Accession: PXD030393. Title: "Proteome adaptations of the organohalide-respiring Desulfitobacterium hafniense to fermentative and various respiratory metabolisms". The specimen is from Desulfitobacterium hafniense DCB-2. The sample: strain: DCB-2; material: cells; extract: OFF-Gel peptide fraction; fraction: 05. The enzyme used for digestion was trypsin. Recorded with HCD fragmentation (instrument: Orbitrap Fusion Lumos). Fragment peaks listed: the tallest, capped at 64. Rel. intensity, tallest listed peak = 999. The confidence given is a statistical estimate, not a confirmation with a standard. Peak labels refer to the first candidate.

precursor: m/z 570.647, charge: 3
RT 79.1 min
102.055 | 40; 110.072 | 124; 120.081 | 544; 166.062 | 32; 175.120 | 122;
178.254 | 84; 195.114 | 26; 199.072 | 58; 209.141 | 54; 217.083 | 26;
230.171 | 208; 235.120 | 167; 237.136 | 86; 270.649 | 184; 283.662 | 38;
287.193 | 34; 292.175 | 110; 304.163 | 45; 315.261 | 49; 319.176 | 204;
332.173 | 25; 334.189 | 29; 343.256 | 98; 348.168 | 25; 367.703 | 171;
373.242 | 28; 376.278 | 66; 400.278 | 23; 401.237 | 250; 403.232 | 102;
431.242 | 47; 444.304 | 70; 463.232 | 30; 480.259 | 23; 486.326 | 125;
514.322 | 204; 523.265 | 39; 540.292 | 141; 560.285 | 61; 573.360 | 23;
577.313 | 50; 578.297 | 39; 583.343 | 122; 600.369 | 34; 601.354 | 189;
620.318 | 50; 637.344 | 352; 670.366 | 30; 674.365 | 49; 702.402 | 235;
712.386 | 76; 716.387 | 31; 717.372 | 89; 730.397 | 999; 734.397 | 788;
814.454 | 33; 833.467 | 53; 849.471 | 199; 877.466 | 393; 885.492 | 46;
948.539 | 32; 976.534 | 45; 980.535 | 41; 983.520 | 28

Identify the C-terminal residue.
Arginine, symbol R.

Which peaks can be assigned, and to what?
y1 +R	175.120
y2 +E	304.163
y3 +V	403.232
y4 +H	540.292
y4^2	270.649
y5 +P	637.344
y5^2	319.176
y6 +P	734.397
y6^2	367.703
y7 +V	833.467
y8 +F	980.535
b1 +[+229.1629]-G	287.193
b2 +N	401.237
b3 +I	514.322
b4 +S	601.354
b5 +E	730.397
b6 +F	877.466
b7 +V	976.534
y4-NH3	523.265
y5-NH3	620.318
y6-H2O	716.387
y6-NH3	717.372
b4-H2O	583.343
b5-H2O	712.386
a2	373.242
a3	486.326
a4	573.360
a5	702.402
a6	849.471
a7	948.539
PP internal	195.114
SE-H2O internal	199.072
HV-CO internal	209.141
SE internal	217.083
PH internal	235.120
HV internal	237.136
PPH internal	332.173
PHV internal	334.189
VPPH internal	431.242
PHVE internal	463.232
PPHVE internal	560.285
E immonium	102.055
H immonium	110.072
F immonium	120.081
whole tag	230.171

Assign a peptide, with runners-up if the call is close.
[+229.1629]-GNISEFVPPHVER
Probability correct: 0.99

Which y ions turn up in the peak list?
y1, y2, y3, y4, y5, y6, y7 and y8.

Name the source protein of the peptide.
Phosphopantetheine adenylyltransferase (coaD, B8FTK5), residues 139 to 151.

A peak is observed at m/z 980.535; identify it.
The signal at m/z 980.535 corresponds to y8, namely the last 8 residues (FVPPHVER), charge 1+.

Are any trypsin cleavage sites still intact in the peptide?
None.